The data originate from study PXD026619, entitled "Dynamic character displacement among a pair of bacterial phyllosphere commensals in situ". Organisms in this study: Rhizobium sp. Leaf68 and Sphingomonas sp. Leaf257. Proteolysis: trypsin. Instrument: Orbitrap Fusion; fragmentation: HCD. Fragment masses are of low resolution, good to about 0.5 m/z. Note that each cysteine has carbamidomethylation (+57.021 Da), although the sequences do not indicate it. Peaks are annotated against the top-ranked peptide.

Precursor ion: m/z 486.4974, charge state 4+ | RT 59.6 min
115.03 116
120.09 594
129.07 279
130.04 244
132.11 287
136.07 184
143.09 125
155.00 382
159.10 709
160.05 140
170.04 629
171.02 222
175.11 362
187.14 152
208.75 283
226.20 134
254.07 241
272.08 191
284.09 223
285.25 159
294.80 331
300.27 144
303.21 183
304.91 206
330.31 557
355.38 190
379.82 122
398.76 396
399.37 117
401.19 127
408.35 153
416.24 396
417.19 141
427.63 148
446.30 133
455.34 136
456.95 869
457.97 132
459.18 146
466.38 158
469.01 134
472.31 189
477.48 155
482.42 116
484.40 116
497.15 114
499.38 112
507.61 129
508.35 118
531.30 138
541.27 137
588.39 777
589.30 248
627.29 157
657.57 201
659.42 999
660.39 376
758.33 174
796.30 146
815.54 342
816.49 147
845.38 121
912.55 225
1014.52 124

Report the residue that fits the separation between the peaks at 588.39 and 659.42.
The step is 71.03; alanine (A) has residue mass 71.04 and matches it.

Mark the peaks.
175.11 = y1 | 303.21 = y2 | 416.24 = y3 | 531.30 = y4 | 588.39 = y5 | 294.80 = y5(2+) | 659.42 = y6 | 330.31 = y6(2+) | 379.82 = y7(2+) | 815.54 = y8 | 408.35 = y8(2+) | 912.55 = y9 | 456.95 = y9(2+) | 284.09 = b2-17 | 796.30 = b6-17 | 399.37 = y8-18(2+) or y3-17 | 120.09 = immonium F | 159.10 = immonium W | 417.19 = y3+i | 589.30 = y5+i | 660.39 = y6+i | 816.49 = y8+i

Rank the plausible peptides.
WNNFHNFAPGVAGDLKR, 99%

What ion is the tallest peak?
mz=659.42; ion=y6; description=the last 6 residues (AGDLKR), charge 1+

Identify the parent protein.
Opacity protein (NS319_16645, A0A147HSQ1, Sphingomonas sanguinis), residues 140 to 156; number of other genes with the same peptide: 2.